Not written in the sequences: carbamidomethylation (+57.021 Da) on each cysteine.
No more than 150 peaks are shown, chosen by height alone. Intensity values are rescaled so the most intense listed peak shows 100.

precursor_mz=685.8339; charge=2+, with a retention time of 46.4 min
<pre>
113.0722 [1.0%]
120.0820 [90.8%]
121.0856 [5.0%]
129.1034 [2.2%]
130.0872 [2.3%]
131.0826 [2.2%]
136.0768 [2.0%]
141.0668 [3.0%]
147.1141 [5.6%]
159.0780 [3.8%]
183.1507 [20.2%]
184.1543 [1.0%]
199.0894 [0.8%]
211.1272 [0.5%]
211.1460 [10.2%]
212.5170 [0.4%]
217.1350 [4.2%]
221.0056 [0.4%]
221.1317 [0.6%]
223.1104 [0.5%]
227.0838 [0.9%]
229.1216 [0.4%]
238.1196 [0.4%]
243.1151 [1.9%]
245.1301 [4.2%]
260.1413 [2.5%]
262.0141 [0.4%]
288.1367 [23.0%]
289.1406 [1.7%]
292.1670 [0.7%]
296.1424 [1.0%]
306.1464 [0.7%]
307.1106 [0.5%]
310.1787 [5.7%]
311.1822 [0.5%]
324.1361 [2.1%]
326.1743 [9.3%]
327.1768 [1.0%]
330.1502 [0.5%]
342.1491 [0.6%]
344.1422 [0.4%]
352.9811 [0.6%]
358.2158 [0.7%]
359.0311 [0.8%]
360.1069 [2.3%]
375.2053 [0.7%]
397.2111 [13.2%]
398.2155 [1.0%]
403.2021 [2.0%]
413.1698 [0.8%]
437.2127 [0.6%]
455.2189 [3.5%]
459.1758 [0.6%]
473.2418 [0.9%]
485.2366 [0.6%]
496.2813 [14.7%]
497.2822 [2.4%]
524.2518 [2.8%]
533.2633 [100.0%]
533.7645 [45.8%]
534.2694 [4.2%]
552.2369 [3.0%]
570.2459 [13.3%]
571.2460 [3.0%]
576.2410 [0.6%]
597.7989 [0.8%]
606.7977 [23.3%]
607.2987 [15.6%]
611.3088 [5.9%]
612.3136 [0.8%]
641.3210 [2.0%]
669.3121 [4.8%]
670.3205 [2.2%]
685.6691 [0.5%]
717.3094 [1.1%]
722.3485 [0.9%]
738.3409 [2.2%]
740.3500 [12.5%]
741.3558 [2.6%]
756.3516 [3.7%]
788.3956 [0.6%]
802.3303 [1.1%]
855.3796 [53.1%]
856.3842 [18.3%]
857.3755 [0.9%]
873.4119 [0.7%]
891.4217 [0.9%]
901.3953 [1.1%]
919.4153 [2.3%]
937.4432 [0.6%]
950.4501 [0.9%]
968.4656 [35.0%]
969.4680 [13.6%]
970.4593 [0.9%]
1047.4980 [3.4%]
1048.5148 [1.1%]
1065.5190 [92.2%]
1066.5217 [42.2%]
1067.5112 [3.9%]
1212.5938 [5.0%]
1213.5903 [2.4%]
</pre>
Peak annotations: y1+ +K 147.1141, y2+ +Y 310.1787, y3+ +S 397.2111, y4+ +V 496.2813, y5+ +D 611.3088, y6+ +E 740.3500, y7+ +D 855.3796, y8+ +L 968.4656, y9+ +P 1065.5190, y9++ 533.2633, y10+ +F 1212.5938, y10++ 606.7977, b2+ +GT 159.0780, b3+ +F 306.1464, b4+ +P 403.2021, y1-H2O+ 129.1034, y1-NH3+ 130.0872, y2-H2O+ 292.1670, y6-H2O+ 722.3485, y8-H2O+ 950.4501, y10-H2O++ 597.7989, b2-H2O+ 141.0668, b3-H2O+ 288.1367, b8-H2O+ 857.3755, a2+ 131.0826, a4+ 375.2053, int(PL-CO) 183.1507, int(PL) 211.1460, int(FP-CO) 217.1350, int(LD) 229.1216, int(FP) 245.1301, int(PLD) 326.1743, int(FPL) 358.2158, int(DED) 360.1069, int(PLDE) 455.2189, int(DEDV) 459.1758, int(FPLD) 473.2418, int(PLDED) 570.2459, int(PLDEDV) 669.3121, imm. F 120.0820, imm. Y 136.0768, imm. F M+1 121.0856, int(PL-CO) M+1 184.1543, b3-H2O+ M+1 289.1406, y2+ M+1 311.1822, int(PLD) M+1 327.1768, y3+ M+1 398.2155, y4+ M+1 497.2822, y9++ M+1 533.7645, y9++ M+2 534.2694, int(PLDED) M+1 571.2460, y10++ M+1 607.2987, y5+ M+1 612.3136, int(PLDEDV) M+1 670.3205, y6+ M+1 741.3558, y7+ M+1 856.3842, y8+ M+1 969.4680, y9+ M+1 1066.5217, y10+ M+1 1213.5903
Putative peptide: GTFPLDEDVSYK
Assignment confidence: 99%
Modified residues: none
Formula: C62H91N13O22
Monoisotopic mass: 1369.6402 Da
Precursor mass error: +9.5 ppm
Source protein: Cas scaffolding protein family member 4 (CASS4, Q9NQ75)

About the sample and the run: The biological material was derived from Homo sapiens. Enzymatic digestion was performed using trypsin. The fragments were produced by HCD.